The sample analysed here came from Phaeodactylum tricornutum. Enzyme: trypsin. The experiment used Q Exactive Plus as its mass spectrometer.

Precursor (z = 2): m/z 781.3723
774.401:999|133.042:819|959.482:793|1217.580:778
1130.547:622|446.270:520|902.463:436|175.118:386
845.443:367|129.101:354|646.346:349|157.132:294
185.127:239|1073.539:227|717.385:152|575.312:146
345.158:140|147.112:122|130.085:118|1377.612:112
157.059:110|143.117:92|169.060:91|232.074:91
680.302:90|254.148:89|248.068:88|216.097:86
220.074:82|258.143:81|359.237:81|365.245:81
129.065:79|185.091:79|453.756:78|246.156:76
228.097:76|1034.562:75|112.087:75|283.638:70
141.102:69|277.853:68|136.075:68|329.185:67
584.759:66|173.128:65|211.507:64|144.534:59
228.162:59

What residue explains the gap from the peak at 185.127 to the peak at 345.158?
The gap amounts to 160.031; the matching residue is cysteine (C) with carbamidomethylation at residue mass 160.031.

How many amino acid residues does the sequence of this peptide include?
17 amino acid residues.

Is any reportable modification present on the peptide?
Yep: carbamidomethylation on C3.

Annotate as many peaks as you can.
- 175.12: y1+ +R
- 246.16: y2+ +A
- 359.24: y3+ +I
- 446.27: y4+ +S
- 575.31: y5+ +E
- 646.35: y6+ +A
- 717.39: y7+ +A
- 774.40: y8+ +G
- 845.44: y9+ +A
- 902.46: y10+ +G
- 959.48: y11+ +G
- 1130.55: y13+ +GN
- 1217.58: y14+ +S
- 1377.61: y15+ +C[Carbamidomethyl]
- 185.13: b2+ +IA
- 345.16: b3+ +C[Carbamidomethyl]
- 680.30: y15-H2O++
- 157.13: a2+
- 129.07: internal GA
- 220.07: internal C[Carbamidomethyl]S-CO
- 232.07: internal AC[Carbamidomethyl]
- 248.07: internal C[Carbamidomethyl]S
- 112.09: immonium R-NH3
- 133.04: immonium C(cam)

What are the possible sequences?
{"IAC[Carbamidomethyl]SGNGGAGAAESIAR": "high, 99%"}

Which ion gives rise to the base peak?
m/z 774.401 is assigned as y8+, that is, the last 8 residues (GAAESIAR), charge 1+.

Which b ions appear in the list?
b2 and b3.

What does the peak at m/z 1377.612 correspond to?
The peak at m/z 1377.612 comes from y15+, that is, the last 15 residues (CSGNGGAGAAESIAR), charge 1+.

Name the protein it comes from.
Beta-adaptin appendage C-terminal subdomain domain-containing protein (AP4beta, B7G374), residues 405 to 421.